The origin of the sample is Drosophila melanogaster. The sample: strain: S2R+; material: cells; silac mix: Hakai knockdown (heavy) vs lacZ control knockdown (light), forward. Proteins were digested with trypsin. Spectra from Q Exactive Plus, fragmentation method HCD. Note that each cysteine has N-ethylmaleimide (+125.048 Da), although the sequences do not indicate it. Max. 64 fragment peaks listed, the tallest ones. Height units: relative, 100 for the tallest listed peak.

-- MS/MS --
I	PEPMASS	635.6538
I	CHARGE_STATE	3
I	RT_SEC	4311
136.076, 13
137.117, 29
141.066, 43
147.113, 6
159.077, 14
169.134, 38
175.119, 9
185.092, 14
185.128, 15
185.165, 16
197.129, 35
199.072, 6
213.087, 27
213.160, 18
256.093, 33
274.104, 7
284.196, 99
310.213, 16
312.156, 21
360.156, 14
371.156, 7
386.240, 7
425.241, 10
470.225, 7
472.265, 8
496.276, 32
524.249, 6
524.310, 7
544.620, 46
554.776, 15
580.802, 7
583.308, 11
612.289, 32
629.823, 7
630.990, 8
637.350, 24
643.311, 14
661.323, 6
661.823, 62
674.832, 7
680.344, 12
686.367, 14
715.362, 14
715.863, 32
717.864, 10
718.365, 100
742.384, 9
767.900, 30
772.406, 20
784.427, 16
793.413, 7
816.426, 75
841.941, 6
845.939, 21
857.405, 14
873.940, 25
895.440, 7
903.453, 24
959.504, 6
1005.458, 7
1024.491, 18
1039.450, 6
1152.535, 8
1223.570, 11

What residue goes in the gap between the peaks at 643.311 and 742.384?
The spacing of 99.073 matches valine (V), whose residue mass is 99.068.

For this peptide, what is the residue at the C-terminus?
Arginine, R.

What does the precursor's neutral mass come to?
That works out to 1903.940 Da: (m/z − 1.00728) × 3.

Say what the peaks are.
141.066 -> b2-H2O+ | 159.077 -> b2+ | 169.134 -> internal PV-CO | 185.092 -> internal DP-CO | 185.128 -> y1+ | 185.165 -> internal VL-CO | 197.129 -> internal PV | 213.087 -> internal DP | 213.160 -> internal VL | 256.093 -> b3-H2O+ | 274.104 -> b3+ | 284.196 -> y2+ | 310.213 -> internal PVL | 312.156 -> internal DPV | 371.156 -> b4+ | 425.241 -> internal DPVL | 470.225 -> b5+ | 496.276 -> y4+ | 524.310 -> internal PVLVD | 544.620 -> y14+++ | 554.776 -> y9++ | 583.308 -> b6+ | 612.289 -> y10++ | 629.823 -> y11-CH4SO++ | 643.311 -> y5+ | 661.823 -> y11++ | 686.367 -> y12-CH4SO++ | 718.365 -> y12++ | 742.384 -> y6+ | 767.900 -> y13++ | 784.427 -> y14-CH4SO++ | 793.413 -> y7-CH4SO+ | 816.426 -> y14++ | 841.941 -> y15-CH4SO++ | 857.405 -> y7+ | 873.940 -> y15++ | 1223.570 -> y10+

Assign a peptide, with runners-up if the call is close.
GTDPVLVDDK[Label:13C(6)15N(2)]DVM[Oxidation]PDVR[Label:13C(6)15N(4)]
Confidence in the match: 0.99